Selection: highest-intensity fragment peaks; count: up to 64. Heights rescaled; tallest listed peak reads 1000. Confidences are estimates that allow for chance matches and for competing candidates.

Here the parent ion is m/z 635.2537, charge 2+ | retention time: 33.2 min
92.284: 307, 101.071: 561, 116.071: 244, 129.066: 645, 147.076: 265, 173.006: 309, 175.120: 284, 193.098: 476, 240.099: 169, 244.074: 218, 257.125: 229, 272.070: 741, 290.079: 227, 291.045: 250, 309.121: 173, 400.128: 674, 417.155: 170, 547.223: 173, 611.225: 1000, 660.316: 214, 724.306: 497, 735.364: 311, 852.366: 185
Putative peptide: EC[Carbamidomethyl]QQIC[Carbamidomethyl]M[Oxidation]ER
Confidence in the match: 0.99
Molecular formula: C47H80N16O19S3
Monoisotopic mass: 1268.4948 Da
Share of listed intensity explained: 57%
Cleavages seen: 5 of 8
From protein: 40S ribosomal protein S4 (RS4, B8BVV7)
Ion assignments: 611.23 y4; 272.07 b2-H2O; 400.13 b3-H2O; 101.07 immonium Q; 724.31 y5; 175.12 y1; 257.13 QQ internal; 290.08 b2; 852.37 y6; 547.22 y4-CH4SO; 417.16 C[Carbamidomethyl]QQ internal

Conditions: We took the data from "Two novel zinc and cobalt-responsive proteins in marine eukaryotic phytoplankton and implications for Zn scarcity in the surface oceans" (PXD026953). Log-phase biomass pooled from duplicate cultures; SDS/HEPES lysis, DTT/iodoacetamide, magnetic bead (SP3-like) cleanup, overnight trypsin digestion; reverse-phase LC-MS/MS on a Q Exactive, technical triplicate injections, spectral counting. Recorded for this sample: organism: Thalassiosira pseudonana; strain: CCMP1335; material: whole cells; treatment: zinc added (no cobalt); time: log phase; medium: EDTA-buffered trace metal seawater medium. Digestion protease: trypsin. Mass spectrometer used: Q Exactive.